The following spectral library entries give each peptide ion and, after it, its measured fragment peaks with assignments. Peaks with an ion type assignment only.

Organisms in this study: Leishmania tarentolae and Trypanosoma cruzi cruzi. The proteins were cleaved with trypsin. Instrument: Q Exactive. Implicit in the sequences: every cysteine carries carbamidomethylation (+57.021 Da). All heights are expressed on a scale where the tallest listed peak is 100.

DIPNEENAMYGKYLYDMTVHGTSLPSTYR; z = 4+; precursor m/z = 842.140
341.145	22	internal PNE
470.188	19	internal PNEE
559.783	53	y10++
623.315	53	y5
655.268	19	internal PNEENA
725.362	24	y13++
736.400	12	y6
782.877	17	y14++
823.431	21	y7
828.399	17	y21+++
864.406	34	y15++
920.949	24	y16++
924.483	25	y8
976.452	27	b26+++
981.499	100	y9
1002.479	37	y17++
1046.494	23	y27+++
1095.044	20	y19++
1095.542	33	y19++ iso1
1118.559	66	y10
1176.567	17	y20++
1177.072	33	y20++ iso1
1217.637	13	y11
Match probability: 0.99

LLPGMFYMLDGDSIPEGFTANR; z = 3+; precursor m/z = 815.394
175.118	3	y1
199.108	7	internal PE-CO
199.180	7	a2
227.102	8	internal PE
227.175	4	b2
284.123	3	internal PEG
286.120	4	internal PGM
360.198	3	y3
375.114	2	internal DGDS
433.190	5	internal PGMF
437.213	3	y8-H2O++
446.219	34	y8++
461.245	6	y4
596.254	8	internal PGMFY
608.314	3	y5
659.354	2	b6
665.336	29	y6
727.293	10	internal PGMFYM
794.378	17	y7
822.416	3	b7
873.417	2	y8-H2O
874.402	4	y8-NH3
891.430	100	y8
953.463	5	b8
1004.516	2	y9
1422.632	4	b13-H2O
1440.653	2	b13
Match probability: 0.99